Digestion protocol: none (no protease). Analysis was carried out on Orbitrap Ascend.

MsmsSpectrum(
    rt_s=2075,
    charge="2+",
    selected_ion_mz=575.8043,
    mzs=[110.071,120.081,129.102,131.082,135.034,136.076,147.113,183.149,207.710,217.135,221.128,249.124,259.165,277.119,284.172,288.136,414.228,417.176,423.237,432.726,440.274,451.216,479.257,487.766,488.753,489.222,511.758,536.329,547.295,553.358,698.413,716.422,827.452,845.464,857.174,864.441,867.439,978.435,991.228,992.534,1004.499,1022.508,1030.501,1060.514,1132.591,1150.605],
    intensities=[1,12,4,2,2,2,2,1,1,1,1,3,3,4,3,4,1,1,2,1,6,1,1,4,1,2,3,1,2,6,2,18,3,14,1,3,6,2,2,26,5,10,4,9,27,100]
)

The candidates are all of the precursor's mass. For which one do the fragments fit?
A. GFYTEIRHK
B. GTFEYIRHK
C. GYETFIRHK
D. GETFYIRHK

B = GTFEYIRHK. b and y ions with a match: 7 for A, 11 for B, 7 for C and 8 for D.

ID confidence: very high, 99%
Identified fragments:
1150.605: precursor
992.534: y7
716.422: y5
845.464: y6
120.081: imm(F)
867.439: b7
440.274: y3
553.358: y4
1004.499: b8
288.136: b3-H2O
129.102: y1-H2O
487.766: y7-H2O(2+)
827.452: y6-H2O
284.172: y2
136.076: imm(Y)
147.113: y1
547.295: y8(2+)
423.237: y6(2+)
131.082: a2
417.176: b4-H2O
536.329: y4-NH3
110.071: imm(H)
414.228: y6-H2O(2+)